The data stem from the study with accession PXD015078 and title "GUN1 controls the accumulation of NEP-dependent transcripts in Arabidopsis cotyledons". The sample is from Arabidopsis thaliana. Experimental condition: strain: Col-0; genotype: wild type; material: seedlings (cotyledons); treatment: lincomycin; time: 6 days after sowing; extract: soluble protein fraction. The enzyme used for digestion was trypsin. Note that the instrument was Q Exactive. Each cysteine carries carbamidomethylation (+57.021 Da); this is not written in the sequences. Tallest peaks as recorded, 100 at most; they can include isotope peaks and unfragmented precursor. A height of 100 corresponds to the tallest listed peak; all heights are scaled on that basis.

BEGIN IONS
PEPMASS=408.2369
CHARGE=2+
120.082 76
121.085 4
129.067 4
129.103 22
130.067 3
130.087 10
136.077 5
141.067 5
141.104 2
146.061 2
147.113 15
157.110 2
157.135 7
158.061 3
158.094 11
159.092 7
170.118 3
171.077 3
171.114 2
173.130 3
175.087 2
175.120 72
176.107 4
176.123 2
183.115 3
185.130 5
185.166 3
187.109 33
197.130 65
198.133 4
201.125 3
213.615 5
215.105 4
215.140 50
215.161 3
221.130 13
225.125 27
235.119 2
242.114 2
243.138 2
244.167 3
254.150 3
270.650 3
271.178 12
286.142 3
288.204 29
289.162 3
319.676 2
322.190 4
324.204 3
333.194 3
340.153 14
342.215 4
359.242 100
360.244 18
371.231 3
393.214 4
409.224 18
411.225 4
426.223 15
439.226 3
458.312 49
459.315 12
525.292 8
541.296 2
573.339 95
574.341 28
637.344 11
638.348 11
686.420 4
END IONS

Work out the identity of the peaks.
157.11 is y1-H2O, 157.14 is internal-AL-CO, 158.09 is y1-NH3, 171.11 is internal-VA, 175.12 is y1, 176.12 is y1 isotope, 185.13 is internal-AL, 187.11 is internal-DV-CO, 215.11 is internal-DV, 215.14 is a2, 225.13 is b2-H2O, 243.14 is b2, 271.18 is y2-NH3, 286.14 is internal-DVA, 288.20 is y2, 340.15 is b3-H2O, 342.22 is y3-NH3, 359.24 is y3, 360.24 is y3 isotope, 439.23 is b4-H2O, 458.31 is y4, 459.32 is y4 isotope, 573.34 is y5, 574.34 is y5 isotope, 686.42 is y6

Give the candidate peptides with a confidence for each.
ELDVALR
Reliability: very high
Alternatives: none

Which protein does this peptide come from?
Purple acid phosphatase 3 (PAP3, Q8H129), residues 228 to 234; it is shared, with other genes numbering 3.

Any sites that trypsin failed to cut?
There are none.

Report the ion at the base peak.
You are looking at y3 at m/z 359.242, which corresponds to the last 3 residues (ALR), charge 1+.

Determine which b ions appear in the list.
b2.